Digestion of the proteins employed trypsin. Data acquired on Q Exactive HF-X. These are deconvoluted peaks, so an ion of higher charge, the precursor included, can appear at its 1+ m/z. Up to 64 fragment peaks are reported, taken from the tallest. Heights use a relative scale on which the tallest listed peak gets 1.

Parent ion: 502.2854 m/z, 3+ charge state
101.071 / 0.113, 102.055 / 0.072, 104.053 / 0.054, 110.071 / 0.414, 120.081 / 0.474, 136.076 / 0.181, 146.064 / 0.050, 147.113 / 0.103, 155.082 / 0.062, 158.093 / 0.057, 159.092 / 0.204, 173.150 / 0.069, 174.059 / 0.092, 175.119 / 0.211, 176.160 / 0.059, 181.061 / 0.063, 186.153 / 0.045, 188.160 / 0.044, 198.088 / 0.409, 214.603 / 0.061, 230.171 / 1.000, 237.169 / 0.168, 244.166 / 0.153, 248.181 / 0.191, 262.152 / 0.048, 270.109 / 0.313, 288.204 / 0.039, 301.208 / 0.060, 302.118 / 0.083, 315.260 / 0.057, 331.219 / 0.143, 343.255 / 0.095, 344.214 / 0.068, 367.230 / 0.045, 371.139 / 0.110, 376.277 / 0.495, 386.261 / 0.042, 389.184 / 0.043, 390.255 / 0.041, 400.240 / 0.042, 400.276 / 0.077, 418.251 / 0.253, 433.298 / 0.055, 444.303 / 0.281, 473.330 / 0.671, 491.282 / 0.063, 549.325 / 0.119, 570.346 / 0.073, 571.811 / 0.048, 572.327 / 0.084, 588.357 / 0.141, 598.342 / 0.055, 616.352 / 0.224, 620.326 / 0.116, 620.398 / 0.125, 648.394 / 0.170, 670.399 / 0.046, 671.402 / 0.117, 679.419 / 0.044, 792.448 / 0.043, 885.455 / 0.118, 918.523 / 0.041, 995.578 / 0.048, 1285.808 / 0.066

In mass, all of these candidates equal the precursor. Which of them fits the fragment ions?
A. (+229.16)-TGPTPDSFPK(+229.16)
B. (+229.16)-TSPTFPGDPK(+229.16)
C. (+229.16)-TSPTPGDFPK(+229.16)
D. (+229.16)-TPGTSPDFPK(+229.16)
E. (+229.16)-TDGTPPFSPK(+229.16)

C. Matched b and y fragment ions: 6 for A, 7 for B, 9 for C, 6 for D and 4 for E.

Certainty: very high, 99%
Peak assignments:
y1+ 376.277
y2+ 473.330
y2++ 237.169
y3+ 620.398
y5+ 792.448
b1+ 331.219
b2+ 418.251
b4+ 616.352
b7+ 885.455
b2-H2O+ 400.240
b4-H2O+ 598.342
a2+ 390.255
a4+ 588.357
internal PGD 270.109
imm. F 120.081
intact tag 230.171